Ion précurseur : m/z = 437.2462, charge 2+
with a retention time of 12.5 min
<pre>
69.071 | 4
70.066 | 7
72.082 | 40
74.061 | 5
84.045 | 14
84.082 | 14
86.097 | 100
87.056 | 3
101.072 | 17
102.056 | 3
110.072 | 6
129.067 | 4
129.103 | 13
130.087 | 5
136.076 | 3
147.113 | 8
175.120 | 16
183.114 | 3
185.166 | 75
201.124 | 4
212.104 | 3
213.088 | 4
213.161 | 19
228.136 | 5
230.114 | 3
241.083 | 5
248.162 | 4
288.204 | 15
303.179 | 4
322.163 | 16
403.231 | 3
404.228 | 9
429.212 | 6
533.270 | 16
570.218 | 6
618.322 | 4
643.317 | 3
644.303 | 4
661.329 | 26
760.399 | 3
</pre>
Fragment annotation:
- 175.12: y1 +R
- 303.18: y2 +Q
- 404.23: y3 +T
- 533.27: y4 +E
- 661.33: y5 +Q
- 760.40: y6 +V
- 213.16: b2 +IV
- 643.32: y5-H2O
- 644.30: y5-NH3
- 322.16: y5-H2O++
- 185.17: a2
- 212.10: TQ-H2O internal
- 228.14: VQ internal
- 230.11: TQ internal
- 72.08: V immonium
- 74.06: T immonium
- 84.05: E-H2O immonium
- 86.10: L/I immonium
- 101.07: Q immonium
- 102.06: E immonium
Assignment: IVQETQR
ID confidence: 99%
Could also be: none
Mass error: +7.2 ppm
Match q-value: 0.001
Observed mass: 872.478 Da
Cleavage: one end was not made by the enzyme

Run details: Source organism: Homo sapiens. The sample: strain: U2OS Flp-In/T-REx; material: cells, chromatin-enriched fraction; treatment: UV-C irradiation; dose: 20 J/m2; time: 1 h after UV; medium: DMEM with 10% fetal bovine serum. The protease used was trypsin. Setup: Q Exactive, HCD.